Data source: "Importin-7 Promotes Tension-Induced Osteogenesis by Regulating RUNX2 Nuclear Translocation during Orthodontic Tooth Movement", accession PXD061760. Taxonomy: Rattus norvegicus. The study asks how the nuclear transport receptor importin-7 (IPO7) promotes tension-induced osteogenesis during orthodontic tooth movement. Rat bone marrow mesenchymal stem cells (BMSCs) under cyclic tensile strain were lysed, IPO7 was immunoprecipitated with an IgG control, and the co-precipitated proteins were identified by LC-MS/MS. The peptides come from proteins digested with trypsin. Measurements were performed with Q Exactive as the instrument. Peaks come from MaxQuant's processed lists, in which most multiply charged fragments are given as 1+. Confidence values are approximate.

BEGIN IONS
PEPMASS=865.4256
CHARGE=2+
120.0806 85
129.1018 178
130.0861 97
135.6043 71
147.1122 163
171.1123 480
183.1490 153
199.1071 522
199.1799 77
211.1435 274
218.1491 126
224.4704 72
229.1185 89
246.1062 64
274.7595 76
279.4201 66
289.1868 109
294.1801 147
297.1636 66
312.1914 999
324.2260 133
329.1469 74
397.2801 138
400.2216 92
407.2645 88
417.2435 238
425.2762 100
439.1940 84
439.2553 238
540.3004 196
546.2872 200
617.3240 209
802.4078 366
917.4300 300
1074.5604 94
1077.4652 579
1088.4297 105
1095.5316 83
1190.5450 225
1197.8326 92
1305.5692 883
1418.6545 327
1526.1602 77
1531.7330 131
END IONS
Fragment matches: 312.1914 = b3 | 1305.5692 = y12 | 1077.4652 = y10 | 199.1071 = b2 | 171.1123 = a2 | 802.4078 = y8 | 1418.6545 = y13 | 917.4300 = y9 | 211.1435 = internal PL | 417.2435 = y4 | 439.2553 = internal PLID | 1190.5450 = y11 | 617.3240 = y6 | 546.2872 = y5 | 540.3004 = b5 | 129.1018 = y1-H2O | 147.1122 = y1 | 183.1490 = internal PL-CO | 294.1801 = b3-H2O | 397.2801 = a4 | 324.2260 = internal PLI | 1531.7330 = y14 | 218.1491 = y2 | 289.1868 = y3 | 425.2762 = b4 | 130.0861 = y1-NH3 | 400.2216 = y4-NH3 | 229.1185 = internal ID | 407.2645 = b4-H2O | 329.1469 = internal QAE
Call: TPLIDLC[Carbamidomethyl]DGQAEQAAK (confidence 99%)
Molecular formula: C72H120N20O27S; Calculated mass: 1728.8352 Da; Mass error: +0.8 ppm; Cleavages seen: 13 of 15; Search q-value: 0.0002; Precursor neutral mass: 1728.837 Da; Order not fixed by the main ion series: T1-P2, G9-Q10